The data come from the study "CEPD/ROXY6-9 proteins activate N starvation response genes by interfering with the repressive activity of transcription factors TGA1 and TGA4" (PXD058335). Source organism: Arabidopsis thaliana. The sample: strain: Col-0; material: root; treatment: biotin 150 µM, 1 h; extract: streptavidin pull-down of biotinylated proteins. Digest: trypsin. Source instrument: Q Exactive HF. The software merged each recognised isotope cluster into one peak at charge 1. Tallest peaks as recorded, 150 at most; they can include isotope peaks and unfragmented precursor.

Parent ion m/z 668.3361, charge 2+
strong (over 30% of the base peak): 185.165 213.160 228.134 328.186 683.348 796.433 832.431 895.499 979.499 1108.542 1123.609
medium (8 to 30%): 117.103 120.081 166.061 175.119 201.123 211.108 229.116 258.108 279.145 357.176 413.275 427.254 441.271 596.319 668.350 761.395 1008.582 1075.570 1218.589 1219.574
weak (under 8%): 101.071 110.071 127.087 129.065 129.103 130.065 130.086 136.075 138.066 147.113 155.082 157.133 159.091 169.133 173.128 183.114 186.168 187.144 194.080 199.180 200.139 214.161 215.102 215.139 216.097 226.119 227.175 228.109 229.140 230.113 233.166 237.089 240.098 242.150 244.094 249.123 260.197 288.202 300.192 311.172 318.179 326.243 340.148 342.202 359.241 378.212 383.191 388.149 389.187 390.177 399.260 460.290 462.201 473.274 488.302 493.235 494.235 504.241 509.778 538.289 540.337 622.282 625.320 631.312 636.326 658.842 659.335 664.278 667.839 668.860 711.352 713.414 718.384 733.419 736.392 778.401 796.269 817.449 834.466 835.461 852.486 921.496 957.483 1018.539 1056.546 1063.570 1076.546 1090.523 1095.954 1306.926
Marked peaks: 175.12 is y1 +R, 288.20 is y2 +I, 359.24 is y3 +A, 460.29 is y4 +T, 761.40 is y7 +N(-17.03)GF, 832.43 is y8 +A, 979.50 is y9 +F, 1108.54 is y10 +E, 228.13 is b2 +VQ, 357.18 is b3 +E, 504.24 is b4 +F, 1090.52 is y10-H2O, 1218.59 is y11-H2O, 1219.57 is y11-NH3, 211.11 is b2-NH3, 340.15 is b3-NH3, 200.14 is a2, 659.34 is parent-H2O++, 101.07 is Q immonium, 120.08 is F immonium, 229.14 is b2 iso1
Proposed peptide: VQEFAN(-17.03)GFTAIR
Confidence in the match: 70%
Precursor neutral mass: 1334.658 Da